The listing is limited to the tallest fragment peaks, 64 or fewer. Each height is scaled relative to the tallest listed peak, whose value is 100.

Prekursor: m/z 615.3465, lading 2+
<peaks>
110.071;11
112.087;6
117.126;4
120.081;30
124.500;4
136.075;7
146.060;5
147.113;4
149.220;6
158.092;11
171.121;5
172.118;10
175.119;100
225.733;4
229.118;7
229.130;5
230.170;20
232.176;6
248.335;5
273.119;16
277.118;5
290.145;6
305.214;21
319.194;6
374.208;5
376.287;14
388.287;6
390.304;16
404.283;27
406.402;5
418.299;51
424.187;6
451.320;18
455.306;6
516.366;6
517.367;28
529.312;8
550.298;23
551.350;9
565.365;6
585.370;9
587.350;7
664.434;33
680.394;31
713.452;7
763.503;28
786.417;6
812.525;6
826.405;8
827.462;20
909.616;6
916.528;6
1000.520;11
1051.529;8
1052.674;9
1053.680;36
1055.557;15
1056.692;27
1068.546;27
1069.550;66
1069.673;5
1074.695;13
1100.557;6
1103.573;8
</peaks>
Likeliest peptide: (tmtpro)-VFEFIDR
Confidence: 98%
Mods: a TMTpro tag on the N-terminus | Chemical formula: C52[13C]7H89N11[15N]2O15 | Precursor error: +0.6 ppm | Matched intensity: 35% | Cleavages seen: 6 of 6 | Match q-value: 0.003 | Source protein: ABC-type oligopeptide transporter ABCB9 (Abcb9, Q9JJ59) | Residues: 475-481 | Taxon: Mus musculus | Observed mass: 1228.678 Da | Residues the ladder does not order: none
Fragment ions:
mz,ion
112.087,R-17 immonium
120.081,F immonium
158.092,y1-17
175.119,y1
273.119,y2-17
290.145,y2
305.214,cleaved tag
376.287,a1
404.283,b1
424.187,int. FEF
550.298,y4
551.350,b2
680.394,b3
826.405,y6
827.462,b4

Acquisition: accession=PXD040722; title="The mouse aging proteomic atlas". Organism(s): Mus musculus. Sample conditions: strain: C57BL/6J; genotype: wild type; mixed in run: ages 6, 15, 24 and 30 months. The enzyme used for digestion was trypsin. Measurements were performed with Orbitrap Fusion Lumos as the instrument.